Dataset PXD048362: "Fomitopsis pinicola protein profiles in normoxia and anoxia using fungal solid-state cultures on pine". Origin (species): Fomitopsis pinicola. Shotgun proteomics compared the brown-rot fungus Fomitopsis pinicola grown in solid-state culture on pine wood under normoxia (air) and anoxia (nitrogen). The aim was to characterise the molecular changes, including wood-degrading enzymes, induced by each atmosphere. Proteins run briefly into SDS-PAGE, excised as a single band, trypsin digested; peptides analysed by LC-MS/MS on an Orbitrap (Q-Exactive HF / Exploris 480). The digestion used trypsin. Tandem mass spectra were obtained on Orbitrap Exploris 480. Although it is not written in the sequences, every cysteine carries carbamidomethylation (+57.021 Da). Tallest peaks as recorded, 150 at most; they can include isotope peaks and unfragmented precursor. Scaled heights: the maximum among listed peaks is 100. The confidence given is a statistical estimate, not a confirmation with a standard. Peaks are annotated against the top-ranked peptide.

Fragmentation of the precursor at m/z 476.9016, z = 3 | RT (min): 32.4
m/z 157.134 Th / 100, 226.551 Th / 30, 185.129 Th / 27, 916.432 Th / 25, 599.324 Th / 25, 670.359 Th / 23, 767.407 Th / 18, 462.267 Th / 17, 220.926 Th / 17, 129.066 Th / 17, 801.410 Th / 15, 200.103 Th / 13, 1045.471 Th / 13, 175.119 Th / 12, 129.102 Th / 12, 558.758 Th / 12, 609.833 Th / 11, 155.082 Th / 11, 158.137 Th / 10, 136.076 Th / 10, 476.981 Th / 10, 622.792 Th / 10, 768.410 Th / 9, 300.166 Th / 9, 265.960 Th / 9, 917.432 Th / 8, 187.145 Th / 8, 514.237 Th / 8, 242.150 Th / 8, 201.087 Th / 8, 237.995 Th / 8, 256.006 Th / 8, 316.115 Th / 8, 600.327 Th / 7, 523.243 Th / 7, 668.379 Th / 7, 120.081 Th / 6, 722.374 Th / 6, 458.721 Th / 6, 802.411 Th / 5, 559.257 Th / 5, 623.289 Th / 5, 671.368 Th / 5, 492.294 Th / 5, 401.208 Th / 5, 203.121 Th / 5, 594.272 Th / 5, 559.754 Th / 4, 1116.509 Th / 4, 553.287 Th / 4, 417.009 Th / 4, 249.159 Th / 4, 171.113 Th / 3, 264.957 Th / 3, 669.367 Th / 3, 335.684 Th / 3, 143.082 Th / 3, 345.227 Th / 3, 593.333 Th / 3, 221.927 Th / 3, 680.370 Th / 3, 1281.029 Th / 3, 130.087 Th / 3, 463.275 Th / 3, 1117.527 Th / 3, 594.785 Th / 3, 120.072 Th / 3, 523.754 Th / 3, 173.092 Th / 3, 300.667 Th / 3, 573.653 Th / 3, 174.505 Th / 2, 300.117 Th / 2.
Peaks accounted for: 175.119 is y1 +R, 462.267 is y4 +SSL, 599.324 is y5 +H, 300.166 is y5++, 670.359 is y6 +A, 335.684 is y6++, 801.410 is y7 +M, 401.208 is y7++, 916.432 is y8 +D, 458.721 is y8++, 1045.471 is y9 +E, 523.243 is y9++, 1116.509 is y10 +A, 558.758 is y10++, 594.272 is y11++ +A, 622.792 is y12++ +G, 185.129 is b2 +AL, 242.150 is b3 +G, 514.237 is y9-H2O++, 157.134 is a2, 129.066 is internal-GA, 143.082 is internal-AA, 171.113 is internal-LG, 173.092 is internal-AE-CO, 200.103 is internal-GAA, 201.087 is internal-AE, 316.115 is internal-AED, 158.137 is a2 iso1, 300.667 is y5++ iso1, 463.275 is y4 iso1, 559.257 is y10++ iso1, 559.754 is y10++ iso2, 600.327 is y5 iso1, 623.289 is y12++ iso1, 671.368 is y6 iso1, 802.411 is y7 iso1, 917.432 is y8 iso1
Ranking:
#1 ALGAAEDMAHSSLR [almost certain, 99%]
PTMs: none | Chemical formula: C58H97N19O21S | Monoisotopic mass: 1427.6827 Da | Precursor error: +0.2 ppm | Matched intensity: 65% | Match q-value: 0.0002 | Neutral mass: 1427.683 Da | Order taken from the database: A1-L2, S11-L13